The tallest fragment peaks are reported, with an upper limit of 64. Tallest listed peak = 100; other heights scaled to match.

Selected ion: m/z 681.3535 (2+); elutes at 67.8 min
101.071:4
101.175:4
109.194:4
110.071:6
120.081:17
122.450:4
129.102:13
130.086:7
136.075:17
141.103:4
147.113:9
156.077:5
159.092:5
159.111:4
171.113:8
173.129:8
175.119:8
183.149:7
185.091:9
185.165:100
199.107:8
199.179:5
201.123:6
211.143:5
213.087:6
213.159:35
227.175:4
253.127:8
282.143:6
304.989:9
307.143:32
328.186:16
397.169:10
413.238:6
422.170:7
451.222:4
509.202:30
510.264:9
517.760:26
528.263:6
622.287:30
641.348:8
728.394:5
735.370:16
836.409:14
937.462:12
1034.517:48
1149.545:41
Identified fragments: 147.113 -> y1; 307.143 -> y2; 422.170 -> y3; 509.202 -> y4; 622.287 -> y5; 735.370 -> y6; 836.409 -> y7; 937.462 -> y8; 1034.517 -> y9; 517.760 -> y9²⁺; 1149.545 -> y10; 213.159 -> b2; 328.186 -> b3; 129.102 -> y1-H2O; 130.086 -> y1-NH3; 185.165 -> a2; 171.113 -> PT-CO internal; 173.129 -> IS-CO internal; 185.091 -> DP-CO internal; 199.107 -> PT internal; 199.179 -> LI-CO internal; 201.123 -> IS internal; 213.087 -> DP internal; 227.175 -> LI internal; 413.238 -> PTTL internal
Best candidate: LVDPTTLISDC(cam)K - confident, 99%
Theoretical neutral mass: 1360.6908 Da; Precursor mass error: +1.2 ppm; Explained intensity: 76%; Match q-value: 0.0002

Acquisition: Digest: trypsin. Spectra were recorded on Q Exactive HF-X using HCD fragmentation.